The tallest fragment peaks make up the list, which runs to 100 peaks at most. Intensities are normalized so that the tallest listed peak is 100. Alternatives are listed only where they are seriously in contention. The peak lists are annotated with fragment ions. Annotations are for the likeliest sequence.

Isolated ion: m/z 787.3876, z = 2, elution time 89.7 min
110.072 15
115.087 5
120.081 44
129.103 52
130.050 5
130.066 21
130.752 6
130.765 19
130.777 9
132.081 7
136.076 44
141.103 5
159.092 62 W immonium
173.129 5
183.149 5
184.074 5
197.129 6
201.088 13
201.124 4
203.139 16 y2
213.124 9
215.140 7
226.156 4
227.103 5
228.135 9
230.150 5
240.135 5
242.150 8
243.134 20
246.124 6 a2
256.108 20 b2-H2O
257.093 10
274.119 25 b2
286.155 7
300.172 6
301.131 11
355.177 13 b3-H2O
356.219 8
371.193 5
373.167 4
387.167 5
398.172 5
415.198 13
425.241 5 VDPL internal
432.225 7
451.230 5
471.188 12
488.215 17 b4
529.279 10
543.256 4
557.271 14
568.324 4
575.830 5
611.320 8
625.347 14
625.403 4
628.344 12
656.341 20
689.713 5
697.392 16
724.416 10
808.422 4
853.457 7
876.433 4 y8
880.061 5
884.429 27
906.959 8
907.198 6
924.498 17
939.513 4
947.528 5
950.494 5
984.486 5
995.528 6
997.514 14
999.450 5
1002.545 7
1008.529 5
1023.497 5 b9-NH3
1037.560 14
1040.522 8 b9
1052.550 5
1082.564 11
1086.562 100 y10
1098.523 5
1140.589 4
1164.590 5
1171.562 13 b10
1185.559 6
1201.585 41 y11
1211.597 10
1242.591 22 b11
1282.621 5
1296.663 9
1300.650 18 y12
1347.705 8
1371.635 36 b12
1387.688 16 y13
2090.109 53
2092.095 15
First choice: WSVDPLDRAMAELA
Conf.: 99%
Chemical formula: C69H108N18O22S
Calculated mass: 1572.7606 Da
Mass error: +0.0 ppm
Share of listed intensity explained: 34%
Protein match: Gelsolin (GSN, P06396)
Species: Homo sapiens
Measured neutral mass: 1572.761 Da
Order not fixed by the main ion series: P5-L6, D7-A9, L13-A14

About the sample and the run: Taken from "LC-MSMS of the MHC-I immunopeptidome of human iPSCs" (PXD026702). The sample comes from Homo sapiens. Prep note: protease digestion skipped. Data were collected on Q Exactive HF.